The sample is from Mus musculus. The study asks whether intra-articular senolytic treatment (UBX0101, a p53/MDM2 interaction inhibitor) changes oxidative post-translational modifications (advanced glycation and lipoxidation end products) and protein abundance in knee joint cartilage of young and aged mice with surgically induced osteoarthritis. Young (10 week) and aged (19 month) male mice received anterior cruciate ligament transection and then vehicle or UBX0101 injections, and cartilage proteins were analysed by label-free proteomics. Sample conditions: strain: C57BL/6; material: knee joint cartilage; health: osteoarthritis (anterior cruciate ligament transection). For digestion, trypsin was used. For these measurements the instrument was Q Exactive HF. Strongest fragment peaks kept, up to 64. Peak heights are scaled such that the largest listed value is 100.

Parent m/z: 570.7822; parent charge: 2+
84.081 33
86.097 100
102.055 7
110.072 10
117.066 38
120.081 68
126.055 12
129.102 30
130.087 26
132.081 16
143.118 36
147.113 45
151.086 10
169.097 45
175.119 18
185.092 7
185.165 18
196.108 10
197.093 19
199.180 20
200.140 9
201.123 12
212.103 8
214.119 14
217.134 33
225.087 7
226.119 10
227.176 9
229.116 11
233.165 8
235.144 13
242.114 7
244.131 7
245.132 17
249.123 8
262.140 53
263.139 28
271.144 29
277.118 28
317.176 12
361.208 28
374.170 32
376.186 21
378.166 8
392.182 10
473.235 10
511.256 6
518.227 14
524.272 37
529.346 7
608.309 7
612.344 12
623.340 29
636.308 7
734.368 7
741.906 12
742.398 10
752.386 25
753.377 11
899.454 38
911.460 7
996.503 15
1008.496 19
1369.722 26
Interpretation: [Carbamidomethyl]-SPFEVYVDK [90%]
Modified residues: carbamidomethylation on the N-terminus
Formula: C53H77N11O17
Precursor mass error: -0.0 ppm
Intensity explained: 46%
Bonds covered: 8 of 8
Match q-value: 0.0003
Organism: Mus musculus
Ions assigned: Imm-K-NH3 at 84.08, Imm-E at 102.06, a1 at 117.07, Imm-F at 120.08, y1-H2O at 129.10, y1-NH3 at 130.09, y1 at 147.11, a2 at 214.12, b2 at 242.11, y2-H2O at 244.13, y2 at 262.14, y3 at 361.21, internal PFE at 374.17, internal FEV at 376.19, internal YVD at 378.17, internal EVY at 392.18, b4 at 518.23, y4 at 524.27, y5 at 623.34, internal PFEVY at 636.31, y6-H2O at 734.37, y6 at 752.39, y7 at 899.45, y8 at 996.50